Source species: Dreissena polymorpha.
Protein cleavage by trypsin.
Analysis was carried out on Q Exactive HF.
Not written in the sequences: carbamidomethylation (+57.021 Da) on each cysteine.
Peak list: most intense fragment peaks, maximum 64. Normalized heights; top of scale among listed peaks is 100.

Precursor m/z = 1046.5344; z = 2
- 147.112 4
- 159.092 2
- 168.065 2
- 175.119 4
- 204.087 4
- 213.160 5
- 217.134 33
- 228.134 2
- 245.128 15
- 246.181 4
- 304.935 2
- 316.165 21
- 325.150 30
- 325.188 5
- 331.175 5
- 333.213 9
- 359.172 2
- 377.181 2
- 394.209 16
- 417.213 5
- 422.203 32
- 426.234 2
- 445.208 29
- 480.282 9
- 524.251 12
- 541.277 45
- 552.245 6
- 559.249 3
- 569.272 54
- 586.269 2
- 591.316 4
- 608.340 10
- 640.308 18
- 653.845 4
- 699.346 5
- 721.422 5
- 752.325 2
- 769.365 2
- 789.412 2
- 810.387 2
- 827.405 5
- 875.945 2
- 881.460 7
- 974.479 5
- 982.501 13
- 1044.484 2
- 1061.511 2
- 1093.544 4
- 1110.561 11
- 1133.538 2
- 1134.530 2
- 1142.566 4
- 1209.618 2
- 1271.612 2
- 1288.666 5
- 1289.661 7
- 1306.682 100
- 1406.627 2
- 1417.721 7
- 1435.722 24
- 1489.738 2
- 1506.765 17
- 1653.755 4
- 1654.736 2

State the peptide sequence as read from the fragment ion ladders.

The precursor ion (m/z 1046.5344, charge 2+) has a neutral mass of 2091.054 Da.

y ladder as read from the C-terminus, with water plus a proton (19.018) as the base:
y1 147.112: +128.094 = K
y2 246.181: +99.069 = V
y3 333.213: +87.032 = S
y4 480.282: +147.069 = F
y5 608.340: +128.058 = Q
y6 721.422: +113.082 = L/I
y7 881.460: +160.038 = C(+57.02)
y(n) 1209.618: +328.158 = a stretch of undetermined residues
y(n) 1306.682: +97.064 = P
y(n) 1435.722: +129.040 = E
y(n) 1506.765: +71.043 = A
Gap from the last y ion to MH+: 585.30 = a stretch of undetermined residues

b series, read from the N-terminus, beginning at a proton (1.007):
b2 228.134: +227.127 = a gap that could be A + R, or L/I + N, or Q + V
b(n) 982.501: +754.367 = a stretch of undetermined residues
b(n) 1110.561: +128.060 = Q

The complement of y 1506.765 lies 358.17 from b 228.134: a stretch of undetermined residues
The complement of y 1209.618 lies 99.05 from b 982.501: V
The complement of y 881.460 lies 101.05 from b 1110.561: T

These singly charged ions give only part of the sequence: <gap 227.127><gap 358.17>AEPVQTCLQFSVK. L is written for L/I.

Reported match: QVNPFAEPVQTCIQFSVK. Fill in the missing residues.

227.127: QV, 227.127 by calculation
358.17: NPF, 358.164 by calculation
Calculated mass 2091.046 Da; observed 2091.054 Da.

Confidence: very high, 99%
Matched peaks: {"y1": 147.112, "internal-PF-CO": 217.134, "b2": 228.134, "internal-PF": 245.128, "y2": 246.181, "internal-PFA": 316.165, "b3-NH3": 325.150, "internal-PVQ": 325.188, "y3": 333.213, "internal-NPF": 359.172, "b4-NH3": 422.203, "internal-PVQT": 426.234, "internal-PFAE": 445.208, "y4": 480.282, "b5-NH3": 569.272, "internal-PVQTC": 586.269, "y5-NH3": 591.316, "y5": 608.340, "b6-NH3": 640.308, "y11^2": 653.845, "internal-PVQTCI": 699.346, "y6": 721.422, "y15^2": 875.945, "y7": 881.460, "b9": 982.501, "b10": 1110.561, "y10": 1209.618, "y11-H2O": 1288.666, "y11-NH3": 1289.661, "y11": 1306.682, "y12-H2O": 1417.721, "y12": 1435.722, "y13-NH3": 1489.738, "y13": 1506.765}